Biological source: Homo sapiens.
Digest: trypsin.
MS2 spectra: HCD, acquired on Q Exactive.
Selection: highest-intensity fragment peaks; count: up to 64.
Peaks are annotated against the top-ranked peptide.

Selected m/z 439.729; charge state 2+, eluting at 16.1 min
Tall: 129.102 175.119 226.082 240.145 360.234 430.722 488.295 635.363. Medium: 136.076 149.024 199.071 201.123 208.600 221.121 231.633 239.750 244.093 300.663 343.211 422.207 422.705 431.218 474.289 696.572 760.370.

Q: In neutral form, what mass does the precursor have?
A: Take the m/z, subtract 1.00728, multiply what remains by 2, and you get 877.443 Da.

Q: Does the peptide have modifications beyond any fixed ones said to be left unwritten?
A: Modifications to report: none.

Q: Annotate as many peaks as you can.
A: y1 = 175.119 | y3 = 360.234 | y4 = 488.295 | y5 = 635.363 | b2 = 244.093 | y3-NH3 = 343.211 | b2-H2O = 226.082 | p-H2O++ = 430.722 | p-NH3++ = 431.218

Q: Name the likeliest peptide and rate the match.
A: ENFQGKR - 0.95